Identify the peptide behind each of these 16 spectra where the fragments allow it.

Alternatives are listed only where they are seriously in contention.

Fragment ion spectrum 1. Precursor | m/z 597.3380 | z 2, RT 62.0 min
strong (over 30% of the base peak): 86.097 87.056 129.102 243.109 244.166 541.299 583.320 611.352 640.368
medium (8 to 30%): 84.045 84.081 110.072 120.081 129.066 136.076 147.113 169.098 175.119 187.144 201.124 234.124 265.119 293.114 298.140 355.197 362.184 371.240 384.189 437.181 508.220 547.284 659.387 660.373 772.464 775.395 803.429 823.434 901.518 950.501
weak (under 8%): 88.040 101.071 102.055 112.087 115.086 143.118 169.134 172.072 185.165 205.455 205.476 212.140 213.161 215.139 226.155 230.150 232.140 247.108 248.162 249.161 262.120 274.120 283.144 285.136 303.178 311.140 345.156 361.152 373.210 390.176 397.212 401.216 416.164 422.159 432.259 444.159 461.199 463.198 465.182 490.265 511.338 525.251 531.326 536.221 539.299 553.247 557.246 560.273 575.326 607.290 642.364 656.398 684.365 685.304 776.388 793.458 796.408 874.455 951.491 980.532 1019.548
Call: TLRPDPLPER, probability 0.95
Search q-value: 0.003
Assignments:
* 84.05 = imm E-18
* 86.10 = imm L/I
* 88.04 = imm D
* 102.06 = imm E
* 112.09 = imm R-17
* 175.12 = y1
* 187.14 = a2
* 215.14 = b2
* 371.24 = b3
* 384.19 = y3-17
* 401.22 = y3
* 583.32 = b5
* 611.35 = y5
* 793.46 = b7
* 823.43 = y7
* 1019.55 = b9

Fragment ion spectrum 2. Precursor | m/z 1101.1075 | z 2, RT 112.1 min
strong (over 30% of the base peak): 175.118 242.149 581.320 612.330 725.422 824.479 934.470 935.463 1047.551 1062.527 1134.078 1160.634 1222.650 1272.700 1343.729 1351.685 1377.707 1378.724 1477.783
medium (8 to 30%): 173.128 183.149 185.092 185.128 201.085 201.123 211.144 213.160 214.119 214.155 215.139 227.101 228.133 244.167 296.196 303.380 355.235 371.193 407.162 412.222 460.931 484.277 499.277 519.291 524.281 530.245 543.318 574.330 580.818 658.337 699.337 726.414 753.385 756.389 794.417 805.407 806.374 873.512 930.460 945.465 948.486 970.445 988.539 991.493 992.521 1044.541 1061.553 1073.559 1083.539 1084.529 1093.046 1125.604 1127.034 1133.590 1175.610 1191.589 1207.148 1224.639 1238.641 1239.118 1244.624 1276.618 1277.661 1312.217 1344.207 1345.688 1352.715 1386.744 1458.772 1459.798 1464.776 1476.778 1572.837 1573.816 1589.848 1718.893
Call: (+57.02)-LALEQLVTTIASVADTIEEK, probability 0.75
Assignments:
* 214.16 = a2
* 242.15 = b2
* 355.24 = b3
* 371.19 = LEQ internal
* 484.28 = b4
* 612.33 = b5
* 725.42 = b6
* 805.41 = y7
* 824.48 = b7
* 991.49 = y9
* 1062.53 = y10
* 1175.61 = y11
* 1377.71 = y13
* 1458.77 = y14-18
* 1476.78 = y14
* 1477.78 = y14 iso1
* 1572.84 = y15-17
* 1589.85 = y15

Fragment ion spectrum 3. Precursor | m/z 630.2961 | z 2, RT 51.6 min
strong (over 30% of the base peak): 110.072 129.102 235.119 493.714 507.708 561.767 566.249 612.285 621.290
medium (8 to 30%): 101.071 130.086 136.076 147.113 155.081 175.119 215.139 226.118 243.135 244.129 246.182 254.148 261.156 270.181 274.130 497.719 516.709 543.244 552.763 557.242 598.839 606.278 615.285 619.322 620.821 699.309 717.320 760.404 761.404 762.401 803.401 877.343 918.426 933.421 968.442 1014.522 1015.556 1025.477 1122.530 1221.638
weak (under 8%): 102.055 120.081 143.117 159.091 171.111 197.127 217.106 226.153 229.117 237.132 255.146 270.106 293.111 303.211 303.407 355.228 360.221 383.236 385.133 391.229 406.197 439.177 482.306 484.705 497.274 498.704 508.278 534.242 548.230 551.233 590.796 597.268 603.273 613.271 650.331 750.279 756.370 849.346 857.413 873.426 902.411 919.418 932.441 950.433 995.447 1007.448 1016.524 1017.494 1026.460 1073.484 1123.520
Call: HPGSFDVVHVK with a calcium ion in place of two protons (+37.947 Da) (unlocalised), probability 0.90
Assignments:
* 110.07 = imm H
* 120.08 = imm F
* 129.10 = y1-18
* 130.09 = y1-17
* 147.11 = y1
* 155.08 = PG internal
* 217.11 = b2-18
* 235.12 = b2
* 237.13 = VH internal
* 246.18 = y2
* 274.13 = b3-18
* 383.24 = y3
* 439.18 = b8^2+
* 482.31 = y4
* 498.70 = b9-18^2+
* 507.71 = b9^2+
* 548.23 = b10-18^2+
* 552.76 = y10-18^2+
* 557.24 = b10^2+
* 561.77 = y10^2+
* 621.29 = precursor-18^2+
* 717.32 = y6-17
* 877.34 = b8
* 950.43 = y8-18
* 968.44 = y8
* 1007.45 = y9-18
* 1025.48 = y9
* 1122.53 = y10

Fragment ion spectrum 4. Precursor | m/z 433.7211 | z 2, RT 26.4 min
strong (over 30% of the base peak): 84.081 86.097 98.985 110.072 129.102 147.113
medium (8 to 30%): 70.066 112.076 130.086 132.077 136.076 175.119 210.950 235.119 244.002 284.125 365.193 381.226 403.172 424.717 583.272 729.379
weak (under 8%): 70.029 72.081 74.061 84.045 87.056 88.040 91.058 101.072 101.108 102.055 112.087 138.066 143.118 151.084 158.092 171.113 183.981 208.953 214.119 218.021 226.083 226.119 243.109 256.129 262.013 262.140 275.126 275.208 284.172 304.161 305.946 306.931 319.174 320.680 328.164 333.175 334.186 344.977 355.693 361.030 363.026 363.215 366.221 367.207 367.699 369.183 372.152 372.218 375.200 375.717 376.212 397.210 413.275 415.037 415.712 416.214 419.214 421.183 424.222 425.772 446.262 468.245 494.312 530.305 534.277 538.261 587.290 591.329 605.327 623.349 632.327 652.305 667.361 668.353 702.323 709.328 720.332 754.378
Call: HPE(+57.02)LADK, probability 0.90
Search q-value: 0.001
Assignments:
* 70.07 = imm P
* 84.08 = imm K-17
* 86.10 = imm L/I
* 88.04 = imm D
* 101.11 = imm K
* 110.07 = imm H
* 129.10 = y1-18
* 130.09 = y1-17
* 147.11 = y1
* 235.12 = b2
* 262.14 = y2
* 333.18 = y3
* 365.19 = y6^2+
* 397.21 = PE(+57.02)L internal
* 403.17 = b3-18
* 421.18 = b3
* 424.72 = precursor-18^2+
* 446.26 = y4
* 468.25 = PE(+57.02)LA internal
* 583.27 = PE(+57.02)LAD internal
* 587.29 = b5-18
* 632.33 = y5
* 702.32 = b6-18
* 720.33 = b6
* 729.38 = y6

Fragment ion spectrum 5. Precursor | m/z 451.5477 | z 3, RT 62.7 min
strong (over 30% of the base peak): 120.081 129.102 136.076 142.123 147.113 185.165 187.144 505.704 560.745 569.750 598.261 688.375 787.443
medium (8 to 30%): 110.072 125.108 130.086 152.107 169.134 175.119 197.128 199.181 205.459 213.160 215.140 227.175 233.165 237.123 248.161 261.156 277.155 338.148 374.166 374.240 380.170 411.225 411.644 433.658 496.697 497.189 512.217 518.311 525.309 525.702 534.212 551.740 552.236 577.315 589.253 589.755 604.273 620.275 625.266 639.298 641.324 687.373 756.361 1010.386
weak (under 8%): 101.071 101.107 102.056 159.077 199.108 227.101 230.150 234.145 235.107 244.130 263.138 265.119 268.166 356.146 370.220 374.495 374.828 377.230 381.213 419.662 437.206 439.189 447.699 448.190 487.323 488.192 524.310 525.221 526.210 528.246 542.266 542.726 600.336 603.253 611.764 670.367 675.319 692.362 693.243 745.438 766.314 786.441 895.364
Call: LTPEEEEILNK, carrying a calcium ion in place of two protons (+37.947 Da) at an undetermined site, probability 0.90
Assignments:
* 101.11 = imm K
* 102.06 = imm E
* 129.10 = y1-18
* 130.09 = y1-17
* 147.11 = y1
* 187.14 = a2
* 197.13 = b2-18
* 215.14 = b2
* 244.13 = y2-17
* 261.16 = y2
* 374.24 = y3
* 380.17 = y9^3+
* 487.32 = y4
* 512.22 = y8-18^2+
* 560.75 = y9-18^2+
* 569.75 = y9^2+
* 611.76 = y10-17^2+
* 620.28 = y10^2+

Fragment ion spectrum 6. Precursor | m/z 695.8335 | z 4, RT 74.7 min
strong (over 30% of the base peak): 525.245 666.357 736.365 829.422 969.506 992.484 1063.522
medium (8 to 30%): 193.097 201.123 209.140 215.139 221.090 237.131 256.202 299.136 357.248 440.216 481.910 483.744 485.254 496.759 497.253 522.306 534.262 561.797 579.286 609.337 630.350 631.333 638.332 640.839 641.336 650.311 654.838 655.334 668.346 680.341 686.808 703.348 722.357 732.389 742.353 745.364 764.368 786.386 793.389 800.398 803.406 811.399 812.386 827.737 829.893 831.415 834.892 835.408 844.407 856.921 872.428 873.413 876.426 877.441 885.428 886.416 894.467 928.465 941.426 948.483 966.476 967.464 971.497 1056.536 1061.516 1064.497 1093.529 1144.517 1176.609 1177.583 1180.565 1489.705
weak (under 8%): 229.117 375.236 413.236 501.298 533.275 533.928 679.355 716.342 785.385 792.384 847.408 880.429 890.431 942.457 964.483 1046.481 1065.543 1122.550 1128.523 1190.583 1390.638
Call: HVNIDHLHVGWYQSTYYGSFVTR isolated at M+1, probability 0.60; or HVNIDHLHVGWYQ(+0.98)STYYGSFVTR, probability 0.30
Assignments under the best match:
* 209.14 = a2
* 237.13 = b2
* 375.24 = y3
* 483.74 = b8^2+
* 522.31 = y4
* 533.28 = b9^2+
* 533.93 = b13^3+
* 534.26 = b13^3+ iso1
* 561.80 = b10^2+
* 579.29 = b5
* 609.34 = y5
* 654.84 = b11^2+
* 655.33 = b11^2+ iso1
* 666.36 = y6
* 716.34 = b6
* 736.37 = b12^2+
* 800.40 = b13^2+
* 811.40 = y7-18
* 812.39 = y7-17
* 829.42 = b7
* 834.89 = b14-18^2+
* 835.41 = b21^3+
* 885.43 = b15-18^2+
* 948.48 = b8-18
* 966.48 = b8
* 967.46 = b16-17^2+
* 992.48 = y8
* 1065.54 = b9
* 1093.53 = y9
* 1180.57 = y10

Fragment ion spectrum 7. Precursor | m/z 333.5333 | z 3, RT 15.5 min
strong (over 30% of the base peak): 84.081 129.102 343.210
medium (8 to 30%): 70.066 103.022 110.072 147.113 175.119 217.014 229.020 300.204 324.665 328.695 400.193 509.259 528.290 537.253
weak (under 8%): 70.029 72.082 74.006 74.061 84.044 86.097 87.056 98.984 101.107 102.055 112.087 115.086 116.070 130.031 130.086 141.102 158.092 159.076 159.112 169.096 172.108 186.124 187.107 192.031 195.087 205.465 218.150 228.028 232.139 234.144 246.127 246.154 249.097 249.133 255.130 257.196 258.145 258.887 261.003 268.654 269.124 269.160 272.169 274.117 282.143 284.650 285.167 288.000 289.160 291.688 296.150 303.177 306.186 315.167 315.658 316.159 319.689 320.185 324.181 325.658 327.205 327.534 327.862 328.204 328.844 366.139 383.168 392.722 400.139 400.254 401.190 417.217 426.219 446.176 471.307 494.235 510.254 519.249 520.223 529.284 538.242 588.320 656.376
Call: (+57.02)-RADKKPAR, probability 0.65
Assignments:
* 70.07 = imm P
* 84.08 = imm K-17
* 101.11 = imm K
* 112.09 = imm R-17
* 158.09 = y1-17
* 172.11 = y3^2+
* 175.12 = y1
* 246.15 = y2
* 285.17 = b2
* 291.69 = y5-17^2+
* 300.20 = y5^2+
* 315.17 = ADK internal
* 319.69 = b5-18^2+
* 320.19 = b5-17^2+
* 327.53 = precursor-18^3+
* 327.86 = precursor-17^3+
* 328.70 = b5^2+
* 343.21 = y3
* 383.17 = b3-17
* 400.19 = b3
* 471.31 = y4
* 528.29 = b4
* 656.38 = b5

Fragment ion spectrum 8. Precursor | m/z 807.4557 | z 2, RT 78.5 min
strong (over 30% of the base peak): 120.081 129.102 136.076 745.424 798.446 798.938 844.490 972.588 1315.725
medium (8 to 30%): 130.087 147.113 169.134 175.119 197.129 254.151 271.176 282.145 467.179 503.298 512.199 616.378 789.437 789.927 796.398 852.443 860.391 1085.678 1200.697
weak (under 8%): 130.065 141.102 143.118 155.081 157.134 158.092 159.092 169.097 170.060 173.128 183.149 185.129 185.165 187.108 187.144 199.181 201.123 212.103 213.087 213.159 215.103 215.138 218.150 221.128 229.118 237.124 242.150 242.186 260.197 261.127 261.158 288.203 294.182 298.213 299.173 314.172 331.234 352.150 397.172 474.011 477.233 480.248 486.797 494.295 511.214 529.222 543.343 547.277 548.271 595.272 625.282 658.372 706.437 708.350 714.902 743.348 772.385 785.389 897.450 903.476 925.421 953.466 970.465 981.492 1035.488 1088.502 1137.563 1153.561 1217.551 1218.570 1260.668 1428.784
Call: no reliable match

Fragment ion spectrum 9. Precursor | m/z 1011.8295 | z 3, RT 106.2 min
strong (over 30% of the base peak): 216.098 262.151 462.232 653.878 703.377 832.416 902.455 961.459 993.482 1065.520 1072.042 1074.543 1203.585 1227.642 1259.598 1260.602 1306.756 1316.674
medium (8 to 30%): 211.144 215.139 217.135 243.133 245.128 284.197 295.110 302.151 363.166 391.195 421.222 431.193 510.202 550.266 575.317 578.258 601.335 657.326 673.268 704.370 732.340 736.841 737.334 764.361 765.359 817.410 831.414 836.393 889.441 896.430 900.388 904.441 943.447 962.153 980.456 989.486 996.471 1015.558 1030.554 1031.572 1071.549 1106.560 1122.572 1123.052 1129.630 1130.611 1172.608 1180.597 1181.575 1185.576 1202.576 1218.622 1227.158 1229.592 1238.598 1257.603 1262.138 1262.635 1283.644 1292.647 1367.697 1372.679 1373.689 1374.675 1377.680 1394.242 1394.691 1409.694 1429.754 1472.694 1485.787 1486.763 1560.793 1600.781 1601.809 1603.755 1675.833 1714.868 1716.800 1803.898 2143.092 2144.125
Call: TNFM(+15.99)YQVDTLKDMLLELEEQLAESR isolated at M+1, probability 0.99
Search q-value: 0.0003
Assignments:
* 215.14 = TL internal
* 216.10 = b2
* 243.13 = LE internal
* 262.15 = y2
* 295.11 = FM(+15.99) internal
* 363.17 = b3
* 391.20 = y3
* 462.23 = y4
* 510.20 = b4
* 575.32 = y5
* 673.27 = b5
* 703.38 = y6
* 736.84 = b12^2+
* 832.42 = y7
* 836.39 = b7-64
* 900.39 = b7
* 902.46 = y15^2+
* 943.45 = y8-18
* 961.46 = y8
* 1074.54 = y9
* 1180.60 = y20^2+
* 1185.58 = y10-18
* 1203.59 = y10
* 1229.59 = b20^2+
* 1262.14 = y21^2+
* 1262.64 = y21^2+ iso1
* 1316.67 = y11
* 1429.75 = y12
* 1560.79 = y13
* 1675.83 = y14
* 1716.80 = b14

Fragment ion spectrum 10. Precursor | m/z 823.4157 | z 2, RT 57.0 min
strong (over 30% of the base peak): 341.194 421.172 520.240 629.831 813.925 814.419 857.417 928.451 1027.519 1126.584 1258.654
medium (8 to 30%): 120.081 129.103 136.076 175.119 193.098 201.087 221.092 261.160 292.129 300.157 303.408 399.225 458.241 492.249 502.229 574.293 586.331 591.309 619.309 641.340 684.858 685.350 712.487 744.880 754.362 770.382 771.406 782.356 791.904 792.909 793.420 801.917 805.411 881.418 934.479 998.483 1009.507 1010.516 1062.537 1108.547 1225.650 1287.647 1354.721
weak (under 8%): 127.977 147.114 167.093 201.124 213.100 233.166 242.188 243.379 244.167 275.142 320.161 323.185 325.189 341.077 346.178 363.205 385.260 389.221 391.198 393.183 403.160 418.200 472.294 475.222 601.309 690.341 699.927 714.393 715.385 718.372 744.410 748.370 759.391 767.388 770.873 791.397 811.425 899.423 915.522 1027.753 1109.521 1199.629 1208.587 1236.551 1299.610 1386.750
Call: GYAEVVVASENSVH(+57.02)K, probability 0.90
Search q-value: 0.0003
Assignments:
* 129.10 = y1-18
* 136.08 = imm Y
* 147.11 = y1
* 193.10 = a2
* 201.09 = AE internal
* 221.09 = b2
* 292.13 = b3
* 300.16 = AEV internal
* 323.19 = y2-18
* 341.19 = y2
* 399.23 = AEVV internal
* 403.16 = b4-18
* 421.17 = b4
* 492.25 = a5
* 502.23 = b5-18
* 520.24 = b5
* 619.31 = b6
* 641.34 = y5
* 718.37 = b7
* 770.38 = y6
* 771.41 = b8-18
* 814.42 = precursor-18^2+
* 857.42 = y7
* 928.45 = y8
* 1009.51 = y9-18
* 1010.52 = y9-18 iso1
* 1027.52 = y9
* 1126.58 = y10
* 1225.65 = y11

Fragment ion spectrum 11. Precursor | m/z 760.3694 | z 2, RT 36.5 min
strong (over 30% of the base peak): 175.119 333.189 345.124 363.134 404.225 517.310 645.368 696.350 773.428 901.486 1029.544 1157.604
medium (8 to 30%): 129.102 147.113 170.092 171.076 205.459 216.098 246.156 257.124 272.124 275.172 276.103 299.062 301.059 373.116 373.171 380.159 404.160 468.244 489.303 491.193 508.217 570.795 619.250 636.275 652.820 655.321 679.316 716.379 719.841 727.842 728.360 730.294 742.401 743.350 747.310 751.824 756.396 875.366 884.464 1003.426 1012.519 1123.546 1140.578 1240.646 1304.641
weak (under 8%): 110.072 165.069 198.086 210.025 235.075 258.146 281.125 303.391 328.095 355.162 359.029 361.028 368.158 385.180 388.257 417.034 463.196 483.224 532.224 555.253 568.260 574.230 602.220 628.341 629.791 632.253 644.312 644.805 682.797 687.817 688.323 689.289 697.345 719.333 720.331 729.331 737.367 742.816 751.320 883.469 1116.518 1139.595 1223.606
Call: (+57.02)-ASM(+15.99)QQQQQLASAR, probability 0.70
Assignments:
* 175.12 = y1
* 198.09 = b2-18
* 216.10 = b2
* 235.08 = SM(+15.99) internal
* 246.16 = y2
* 257.12 = QQ internal
* 276.10 = M(+15.99)Q internal
* 333.19 = y3
* 345.12 = b3-18
* 363.13 = b3
* 385.18 = QQQ internal
* 404.16 = M(+15.99)QQ internal
* 404.23 = y4
* 463.20 = a4
* 491.19 = b4
* 517.31 = y5
* 555.25 = b5-64
* 570.80 = y10-17^2+
* 602.22 = b5-17
* 619.25 = b5
* 628.34 = y6-17
* 644.31 = y11-17^2+
* 645.37 = y6
* 652.82 = y11^2+
* 747.31 = b6
* 756.40 = y7-17
* 773.43 = y7
* 875.37 = b7
* 883.47 = y8-18
* 884.46 = y8-17
* 901.49 = y8
* 1003.43 = b8
* 1012.52 = y9-17
* 1029.54 = y9
* 1116.52 = b9
* 1123.55 = b10-64
* 1139.60 = y10-18
* 1140.58 = y10-17
* 1157.60 = y10
* 1240.65 = y11-64
* 1304.64 = y11

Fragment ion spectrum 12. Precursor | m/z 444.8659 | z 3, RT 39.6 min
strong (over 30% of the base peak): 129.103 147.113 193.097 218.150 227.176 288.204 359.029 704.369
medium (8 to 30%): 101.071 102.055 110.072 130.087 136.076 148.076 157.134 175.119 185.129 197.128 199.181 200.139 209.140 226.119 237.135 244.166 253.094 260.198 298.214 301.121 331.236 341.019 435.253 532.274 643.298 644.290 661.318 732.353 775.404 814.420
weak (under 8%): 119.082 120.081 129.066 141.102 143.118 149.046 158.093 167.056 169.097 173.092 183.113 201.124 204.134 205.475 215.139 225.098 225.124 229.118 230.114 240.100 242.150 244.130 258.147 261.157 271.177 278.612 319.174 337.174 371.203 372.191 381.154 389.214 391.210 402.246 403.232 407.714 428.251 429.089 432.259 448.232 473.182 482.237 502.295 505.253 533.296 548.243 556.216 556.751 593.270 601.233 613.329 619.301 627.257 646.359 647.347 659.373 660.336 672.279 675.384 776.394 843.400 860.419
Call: (+57.02)-YDHQAEEDLR, probability 0.65; or YDH(+57.02)QAEEDLR, probability 0.15
Assignments under the best match:
* 101.07 = imm Q
* 102.06 = imm E
* 110.07 = imm H
* 136.08 = imm Y
* 158.09 = y1-17
* 175.12 = y1
* 193.10 = a1
* 271.18 = y2-17
* 288.20 = y2
* 301.12 = b4^2+
* 381.15 = DHQ internal
* 403.23 = y3
* 473.18 = b3
* 532.27 = y4
* 548.24 = y9-17^2+
* 556.75 = y9^2+
* 601.23 = b4
* 643.30 = y5-18
* 644.29 = y5-17
* 661.32 = y5
* 672.28 = b5
* 732.35 = y6
* 843.40 = y7-17
* 860.42 = y7

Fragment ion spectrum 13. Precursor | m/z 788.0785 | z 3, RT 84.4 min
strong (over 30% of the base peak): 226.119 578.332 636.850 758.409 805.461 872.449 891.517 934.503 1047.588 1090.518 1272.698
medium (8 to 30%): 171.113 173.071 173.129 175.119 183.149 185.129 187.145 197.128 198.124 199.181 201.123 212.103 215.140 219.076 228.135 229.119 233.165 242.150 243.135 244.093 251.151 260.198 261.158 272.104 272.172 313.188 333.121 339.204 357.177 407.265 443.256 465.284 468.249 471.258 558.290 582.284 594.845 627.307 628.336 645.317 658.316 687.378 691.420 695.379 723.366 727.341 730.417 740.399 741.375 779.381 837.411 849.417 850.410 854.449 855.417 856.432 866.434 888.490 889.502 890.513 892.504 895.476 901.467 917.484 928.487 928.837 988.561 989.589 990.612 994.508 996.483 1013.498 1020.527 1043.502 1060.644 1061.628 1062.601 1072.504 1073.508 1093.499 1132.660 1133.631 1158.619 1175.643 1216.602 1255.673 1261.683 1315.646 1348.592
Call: KVNESSLNW(+31.99)PQLENIGNFIK, probability 0.90
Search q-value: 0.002
Assignments:
* 171.11 = IG internal
* 173.13 = SL-28 internal
* 198.12 = PQ-28 internal
* 201.12 = SL internal
* 215.14 = LE-28 internal
* 226.12 = PQ internal
* 228.14 = LN internal
* 242.15 = QL internal
* 243.14 = LE internal
* 244.09 = NE internal
* 260.20 = y2
* 261.16 = y4^2+
* 333.12 = NW(+31.99) internal
* 339.20 = PQL internal
* 357.18 = LEN internal
* 407.27 = y3
* 468.25 = PQLE internal
* 471.26 = b4
* 558.29 = b5
* 578.33 = y5
* 627.31 = b6-18
* 628.34 = y11-17^2+
* 636.85 = y11^2+
* 645.32 = b6
* 658.32 = b11^2+
* 691.42 = y6
* 695.38 = PQLENI internal
* 740.40 = b7-18
* 741.38 = b7-17
* 758.41 = b7
* 779.38 = b13^2+
* 805.46 = y7
* 854.45 = b8-18
* 855.42 = b8-17
* 872.45 = b8
* 917.48 = y8-17
* 934.50 = y8
* 1043.50 = b18-17^2+
* 1047.59 = y9
* 1072.50 = b9-18
* 1073.51 = b9-18 iso1
* 1090.52 = b9
* 1158.62 = y10-17
* 1175.64 = y10
* 1255.67 = y11-17
* 1272.70 = y11
* 1315.65 = b11

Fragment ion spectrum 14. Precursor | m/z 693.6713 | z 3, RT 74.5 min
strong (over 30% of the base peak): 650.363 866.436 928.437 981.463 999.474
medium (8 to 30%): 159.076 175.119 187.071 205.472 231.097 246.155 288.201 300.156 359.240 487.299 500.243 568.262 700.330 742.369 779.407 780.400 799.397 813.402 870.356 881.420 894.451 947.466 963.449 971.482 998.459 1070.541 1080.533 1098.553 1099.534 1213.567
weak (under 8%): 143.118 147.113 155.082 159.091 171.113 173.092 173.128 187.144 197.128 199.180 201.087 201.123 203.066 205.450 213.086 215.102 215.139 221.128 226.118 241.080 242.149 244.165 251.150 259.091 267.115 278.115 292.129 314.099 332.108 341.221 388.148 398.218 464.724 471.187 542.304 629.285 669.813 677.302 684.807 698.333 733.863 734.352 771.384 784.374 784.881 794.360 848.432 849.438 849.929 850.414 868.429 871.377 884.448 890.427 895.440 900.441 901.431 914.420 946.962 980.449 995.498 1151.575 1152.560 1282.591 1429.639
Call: DAIDREVEAVDSEYQLAR, probability 0.99
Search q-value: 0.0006
Assignments:
* 143.12 = AV-28 internal
* 159.08 = a2
* 171.11 = AV internal
* 173.09 = EA-28 internal
* 175.12 = y1
* 187.07 = b2
* 201.09 = EA internal
* 203.07 = DS internal
* 215.10 = VD internal
* 242.15 = QL internal
* 246.16 = y2
* 292.13 = YQ internal
* 300.16 = b3
* 314.10 = DSE-18 internal
* 332.11 = DSE internal
* 359.24 = y3
* 464.72 = b8^2+
* 487.30 = y4
* 500.24 = b9^2+
* 650.36 = y5
* 700.33 = b6
* 779.41 = y6
* 799.40 = b7
* 848.43 = y7-18
* 866.44 = y7
* 881.42 = y15-18^2+
* 890.43 = y15^2+
* 900.44 = a8
* 928.44 = b8
* 946.96 = y16^2+
* 947.47 = y16^2+ iso1
* 963.45 = y8-18
* 971.48 = a9
* 981.46 = y8
* 999.47 = b9
* 1080.53 = y9
* 1098.55 = b10
* 1151.58 = y10
* 1213.57 = b11
* 1282.59 = b12-18
* 1429.64 = b13

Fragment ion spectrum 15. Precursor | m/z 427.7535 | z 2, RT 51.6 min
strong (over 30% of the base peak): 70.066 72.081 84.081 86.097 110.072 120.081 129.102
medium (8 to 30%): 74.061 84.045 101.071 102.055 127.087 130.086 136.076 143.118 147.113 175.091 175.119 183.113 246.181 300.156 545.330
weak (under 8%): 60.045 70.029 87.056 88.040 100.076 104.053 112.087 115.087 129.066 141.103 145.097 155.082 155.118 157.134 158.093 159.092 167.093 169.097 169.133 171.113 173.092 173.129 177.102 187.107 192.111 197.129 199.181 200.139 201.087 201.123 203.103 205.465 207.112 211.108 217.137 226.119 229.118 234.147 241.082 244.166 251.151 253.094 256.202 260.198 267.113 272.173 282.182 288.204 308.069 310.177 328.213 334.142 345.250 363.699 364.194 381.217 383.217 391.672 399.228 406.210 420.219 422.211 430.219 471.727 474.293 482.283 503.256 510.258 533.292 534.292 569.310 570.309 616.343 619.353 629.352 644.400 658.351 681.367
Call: (-18.01)-EVVAEVVK, probability 0.75
Assignments:
* 72.08 = imm V
* 84.05 = a1
* 84.08 = imm K-17
* 102.06 = imm E
* 129.10 = y1-18
* 130.09 = y1-17
* 147.11 = y1
* 183.11 = a2
* 211.11 = b2
* 246.18 = y2
* 282.18 = a3
* 300.16 = VAE internal
* 310.18 = b3
* 345.25 = y3
* 381.22 = b4
* 399.23 = VVAE internal
* 474.29 = y4
* 510.26 = b5
* 545.33 = y5
* 644.40 = y6

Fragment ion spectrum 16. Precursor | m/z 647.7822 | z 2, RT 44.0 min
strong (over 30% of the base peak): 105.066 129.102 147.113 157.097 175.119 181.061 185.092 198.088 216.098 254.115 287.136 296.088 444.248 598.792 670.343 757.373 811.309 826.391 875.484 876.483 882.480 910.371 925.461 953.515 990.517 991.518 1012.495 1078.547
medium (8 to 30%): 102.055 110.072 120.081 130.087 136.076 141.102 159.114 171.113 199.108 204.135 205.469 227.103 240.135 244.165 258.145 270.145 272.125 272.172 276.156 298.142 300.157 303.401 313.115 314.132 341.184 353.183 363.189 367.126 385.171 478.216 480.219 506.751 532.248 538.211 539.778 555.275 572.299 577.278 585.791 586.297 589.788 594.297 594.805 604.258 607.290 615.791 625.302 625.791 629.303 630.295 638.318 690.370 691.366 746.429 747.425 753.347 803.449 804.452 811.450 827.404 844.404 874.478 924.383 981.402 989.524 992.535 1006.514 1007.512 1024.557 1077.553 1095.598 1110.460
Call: SPSVS(+79.97)SPEPAEK, probability 0.75; or SPSVSS(+79.97)PEPAEK, probability 0.20
Assignments under the best match:
* 102.06 = imm E
* 129.10 = y1-18
* 130.09 = y1-17
* 147.11 = y1
* 157.10 = a2
* 185.09 = b2
* 254.12 = b3-18
* 258.15 = y2-18
* 272.13 = b3
* 276.16 = y2
* 298.14 = EPA internal
* 314.13 = SPE internal
* 353.18 = b4-18
* 444.25 = y4
* 506.75 = y10-98^2+
* 555.28 = y5-18
* 598.79 = precursor-98^2+
* 604.26 = y11^2+
* 670.34 = y6
* 753.35 = b8-98
* 757.37 = y7
* 826.39 = y8-98
* 924.38 = y8
* 925.46 = y9-98
* 1012.50 = y10-98
* 1110.46 = y10

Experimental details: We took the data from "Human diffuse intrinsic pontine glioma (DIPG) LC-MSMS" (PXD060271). Organism(s): Homo sapiens. The study examines how H3.3K27M oncohistones drive CREB5/ID1 expression to sustain stem-like states in diffuse intrinsic pontine glioma (DIPG) cells, and how CREB5 works with the chromatin remodeler BRG1. This dataset is an anti-Flag immunoprecipitation mass spectrometry experiment in DIPG cells, comparing a Flag-tagged bait with an empty vector control. Peptides were produced with trypsin as the protease. Acquisition: HCD on Q Exactive HF.